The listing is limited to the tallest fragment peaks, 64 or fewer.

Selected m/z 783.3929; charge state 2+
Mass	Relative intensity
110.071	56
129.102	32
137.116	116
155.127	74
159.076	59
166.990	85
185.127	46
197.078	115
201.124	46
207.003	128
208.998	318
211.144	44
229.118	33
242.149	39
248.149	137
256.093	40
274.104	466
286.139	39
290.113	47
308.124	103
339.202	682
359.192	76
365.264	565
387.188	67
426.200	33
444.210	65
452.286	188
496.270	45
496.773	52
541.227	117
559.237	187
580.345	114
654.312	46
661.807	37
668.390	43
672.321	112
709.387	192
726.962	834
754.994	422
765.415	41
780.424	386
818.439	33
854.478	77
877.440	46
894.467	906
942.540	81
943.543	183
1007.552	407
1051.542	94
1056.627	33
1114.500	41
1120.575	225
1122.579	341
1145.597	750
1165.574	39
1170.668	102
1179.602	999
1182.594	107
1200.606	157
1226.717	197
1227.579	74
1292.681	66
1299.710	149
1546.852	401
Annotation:
159.076,b2
185.127,y1
201.124,internal DL-CO
211.144,internal LP
229.118,internal DL
242.149,y2
256.093,b3-H2O
274.104,b3
286.139,internal GDL
339.202,y3
359.192,a4
387.188,b4
426.200,b5-H2O
444.210,b5
452.286,y4
541.227,b6-H2O
559.237,b6
580.345,y5
654.312,b7-H2O
672.321,b7
709.387,y6
780.424,y7
877.440,y8-NH3
894.467,y8
1007.552,y9
1114.500,b11
1122.579,y10
1179.602,y11
1227.579,b12
1292.681,y12
Proposed sequence: TGDLGDINAEQLPGR(+10.01)
P(correct): 99%
Mods: a heavy SILAC label on R15; Chemical formula: C58[13C]6H106N16[15N]4O25; Calculated mass: 1564.7721 Da; Intensity explained: 50%; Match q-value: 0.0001; Residues whose order the peaks leave open: T1-G2

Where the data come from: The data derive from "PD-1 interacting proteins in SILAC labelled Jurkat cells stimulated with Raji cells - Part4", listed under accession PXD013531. The specimen is from Homo sapiens. Conditions of this sample: strain: Jurkat T cells with heavy-labelled Raji B cells; material: PD-1-OST affinity-purified complexes from cell lysate; extract: Strep-Tactin affinity purification. Proteins were subjected to digestion with trypsin. Which instrument? Orbitrap Fusion Lumos. The software merged each recognised isotope cluster into one peak at charge 1.